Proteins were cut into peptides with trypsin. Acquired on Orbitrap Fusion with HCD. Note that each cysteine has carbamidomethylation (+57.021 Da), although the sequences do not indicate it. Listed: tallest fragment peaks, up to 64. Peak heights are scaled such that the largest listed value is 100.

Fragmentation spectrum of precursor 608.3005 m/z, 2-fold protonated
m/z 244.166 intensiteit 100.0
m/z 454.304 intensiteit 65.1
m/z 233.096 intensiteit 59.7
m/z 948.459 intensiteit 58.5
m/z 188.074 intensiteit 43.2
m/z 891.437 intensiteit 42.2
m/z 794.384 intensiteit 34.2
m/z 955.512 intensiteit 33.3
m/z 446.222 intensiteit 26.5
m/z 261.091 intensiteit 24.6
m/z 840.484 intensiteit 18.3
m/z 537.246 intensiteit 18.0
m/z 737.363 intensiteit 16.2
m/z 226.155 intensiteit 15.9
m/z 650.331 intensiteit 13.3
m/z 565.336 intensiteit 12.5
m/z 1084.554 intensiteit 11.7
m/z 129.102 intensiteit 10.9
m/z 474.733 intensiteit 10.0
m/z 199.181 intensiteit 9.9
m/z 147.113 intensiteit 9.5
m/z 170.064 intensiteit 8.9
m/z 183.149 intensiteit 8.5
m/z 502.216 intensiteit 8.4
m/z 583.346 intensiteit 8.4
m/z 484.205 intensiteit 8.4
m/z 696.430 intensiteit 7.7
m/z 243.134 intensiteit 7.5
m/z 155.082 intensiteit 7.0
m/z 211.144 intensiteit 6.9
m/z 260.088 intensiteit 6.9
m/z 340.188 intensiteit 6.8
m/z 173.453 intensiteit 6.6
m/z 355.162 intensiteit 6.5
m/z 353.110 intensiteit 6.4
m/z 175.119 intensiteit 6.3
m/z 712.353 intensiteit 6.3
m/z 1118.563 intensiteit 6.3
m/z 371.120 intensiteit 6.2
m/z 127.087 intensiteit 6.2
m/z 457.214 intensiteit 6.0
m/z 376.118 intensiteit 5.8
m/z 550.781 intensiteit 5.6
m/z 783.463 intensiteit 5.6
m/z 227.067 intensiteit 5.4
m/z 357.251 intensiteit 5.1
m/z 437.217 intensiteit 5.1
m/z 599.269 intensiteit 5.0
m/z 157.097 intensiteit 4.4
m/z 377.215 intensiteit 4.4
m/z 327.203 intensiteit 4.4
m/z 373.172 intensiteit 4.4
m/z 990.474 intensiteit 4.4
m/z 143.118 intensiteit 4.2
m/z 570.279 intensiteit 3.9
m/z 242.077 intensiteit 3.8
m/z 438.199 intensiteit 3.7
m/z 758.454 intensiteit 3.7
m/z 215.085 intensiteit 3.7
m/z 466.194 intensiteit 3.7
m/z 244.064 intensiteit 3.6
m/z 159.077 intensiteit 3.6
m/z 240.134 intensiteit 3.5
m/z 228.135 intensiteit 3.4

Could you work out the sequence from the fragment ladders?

Precursor: m/z 608.3005; charge: 2+; neutral mass: 1214.586 Da.

y ladder, read from the C-terminal end, beginning with water plus a proton (19.018):
y1 147.113: +128.095 = K
y2 244.166: +97.053 = P
y3 357.251: +113.085 = L/I
y4 454.304: +97.053 = P
y5 583.346: +129.042 = E
y6 696.430: +113.084 = L/I
y7 783.463: +87.033 = S
y8 840.484: +57.021 = G
y9 955.512: +115.028 = D
y10 1084.554: +129.042 = E
From the end of the y ladder to the whole peptide (MH+): 131.04 = M

b ladder from the N-terminus, baseline proton = 1.007:
b2 261.091: +260.084 = a gap (could be E + M, in either order)
b3 376.118: +115.027 = D

The peptide comes out as MEDGSLEPLPK, calculated mass 1214.585 Da. These steps cannot tell L from I.

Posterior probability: 99%
Peaks accounted for:
129.102,y1-18
147.113,y1
183.149,internal PL-28
211.144,internal PL
226.155,y2-18
233.096,a2
242.077,internal DGS-18
243.134,internal LE
244.166,y2
260.088,internal DGS
261.091,b2
340.188,internal LEP
357.251,y3
373.172,internal DGSL
376.118,b3
454.304,y4
565.336,y5-18
583.346,y5
696.430,y6
783.463,y7
840.484,y8
955.512,y9
1084.554,y10